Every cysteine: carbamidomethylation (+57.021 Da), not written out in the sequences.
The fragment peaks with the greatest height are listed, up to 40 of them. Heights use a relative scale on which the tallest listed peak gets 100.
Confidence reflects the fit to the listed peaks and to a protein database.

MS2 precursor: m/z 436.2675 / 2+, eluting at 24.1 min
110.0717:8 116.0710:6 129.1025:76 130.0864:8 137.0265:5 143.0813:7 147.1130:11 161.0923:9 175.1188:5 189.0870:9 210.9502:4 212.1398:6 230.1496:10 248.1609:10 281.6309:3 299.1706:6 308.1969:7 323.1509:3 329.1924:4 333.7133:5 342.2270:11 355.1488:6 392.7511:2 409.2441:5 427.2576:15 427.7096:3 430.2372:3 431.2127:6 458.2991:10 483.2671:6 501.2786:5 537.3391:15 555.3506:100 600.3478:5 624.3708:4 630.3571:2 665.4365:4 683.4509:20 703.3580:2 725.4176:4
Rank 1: STKPPLTK, firm, 99%
PTMs: none
Molecular formula: C39H70N10O12
Precursor error: +3.4 ppm
Share of listed intensity explained: 79%
Bond coverage: 6 of 7
Source protein: Replication factor C subunit 4 (RFC4, P35249)
Taxon: Homo sapiens
Neutral mass: 870.520 Da
Peak annotations:
- 129.1025: y1-H2O
- 130.0864: y1-NH3
- 147.1130: y1
- 161.0923: a2
- 189.0870: b2
- 230.1496: y2-H2O
- 248.1609: y2
- 299.1706: b3-H2O
- 308.1969: int PPL
- 333.7133: y6-NH3++
- 342.2270: y6++
- 392.7511: y7++
- 409.2441: int PPLT
- 427.2576: precursor-H2O++
- 458.2991: y4
- 537.3391: y5-H2O
- 555.3506: y5
- 624.3708: b6
- 665.4365: y6-H2O
- 683.4509: y6
- 725.4176: b7

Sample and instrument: Organism of origin: Homo sapiens. Frag. method: HCD.